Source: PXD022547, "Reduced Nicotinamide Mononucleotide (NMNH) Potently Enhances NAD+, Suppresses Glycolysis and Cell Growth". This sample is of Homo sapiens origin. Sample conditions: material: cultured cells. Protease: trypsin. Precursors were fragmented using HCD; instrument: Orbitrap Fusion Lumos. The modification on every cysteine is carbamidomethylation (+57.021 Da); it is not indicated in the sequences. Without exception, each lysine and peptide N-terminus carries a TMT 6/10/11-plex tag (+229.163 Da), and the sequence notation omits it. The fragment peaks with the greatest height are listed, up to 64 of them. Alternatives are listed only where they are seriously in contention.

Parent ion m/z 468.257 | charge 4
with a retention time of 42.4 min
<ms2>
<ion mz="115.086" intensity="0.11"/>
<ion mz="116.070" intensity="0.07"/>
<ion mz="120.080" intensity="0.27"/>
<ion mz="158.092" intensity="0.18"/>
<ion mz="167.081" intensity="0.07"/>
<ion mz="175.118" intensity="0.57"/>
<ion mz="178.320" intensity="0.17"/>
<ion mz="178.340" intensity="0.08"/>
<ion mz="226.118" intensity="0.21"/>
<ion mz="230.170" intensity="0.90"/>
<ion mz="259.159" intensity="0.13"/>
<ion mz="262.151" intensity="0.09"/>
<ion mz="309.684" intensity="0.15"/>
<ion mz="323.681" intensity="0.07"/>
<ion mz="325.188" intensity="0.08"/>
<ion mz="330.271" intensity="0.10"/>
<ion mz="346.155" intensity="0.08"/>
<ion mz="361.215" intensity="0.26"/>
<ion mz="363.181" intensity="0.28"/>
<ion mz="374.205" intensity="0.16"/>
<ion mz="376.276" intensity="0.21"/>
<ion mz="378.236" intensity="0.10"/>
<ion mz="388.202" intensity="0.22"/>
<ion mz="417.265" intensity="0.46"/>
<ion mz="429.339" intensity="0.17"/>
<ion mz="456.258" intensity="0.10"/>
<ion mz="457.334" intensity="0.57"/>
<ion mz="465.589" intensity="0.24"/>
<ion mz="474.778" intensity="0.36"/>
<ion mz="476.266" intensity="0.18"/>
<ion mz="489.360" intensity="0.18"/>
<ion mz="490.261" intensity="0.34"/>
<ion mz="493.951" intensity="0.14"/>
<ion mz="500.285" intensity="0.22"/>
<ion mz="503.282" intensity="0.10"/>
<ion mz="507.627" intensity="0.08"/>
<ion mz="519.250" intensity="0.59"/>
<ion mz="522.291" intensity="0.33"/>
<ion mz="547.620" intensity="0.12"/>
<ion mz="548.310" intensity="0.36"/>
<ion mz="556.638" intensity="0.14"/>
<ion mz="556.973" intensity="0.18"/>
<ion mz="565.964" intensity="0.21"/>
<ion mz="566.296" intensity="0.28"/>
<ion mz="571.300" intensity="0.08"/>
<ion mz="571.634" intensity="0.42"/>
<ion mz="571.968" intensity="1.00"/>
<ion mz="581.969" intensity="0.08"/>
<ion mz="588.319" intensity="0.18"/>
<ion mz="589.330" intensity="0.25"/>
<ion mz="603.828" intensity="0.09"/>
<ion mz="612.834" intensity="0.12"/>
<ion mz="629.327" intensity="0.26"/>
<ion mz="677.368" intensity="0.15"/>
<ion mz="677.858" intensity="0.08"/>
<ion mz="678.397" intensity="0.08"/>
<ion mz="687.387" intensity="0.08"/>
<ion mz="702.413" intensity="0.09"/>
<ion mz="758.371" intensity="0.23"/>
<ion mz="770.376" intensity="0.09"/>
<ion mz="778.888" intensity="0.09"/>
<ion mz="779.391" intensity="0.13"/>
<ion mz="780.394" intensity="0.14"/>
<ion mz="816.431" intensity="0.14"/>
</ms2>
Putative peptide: MREEFDKIGMR
Posterior probability: 0.99
Explained intensity: 46% | Backbone bonds with an ion: 9 of 10 | Organism: Homo sapiens
Peak labels:
120.080	imm(F)
158.092	y1-NH3
175.118	y1
230.170	cleaved tag
259.159	b2²⁺
323.681	b3²⁺
346.155	y3-NH3
363.181	y3
388.202	b4²⁺
417.265	y5²⁺
465.589	b7³⁺
474.778	y6²⁺
476.266	y4
500.285	b2-NH3
503.282	b8³⁺
519.250	b6²⁺
522.291	b9³⁺
548.310	y7²⁺
603.828	y8-H2O²⁺
612.834	y8²⁺
629.327	b3-NH3
758.371	b4-NH3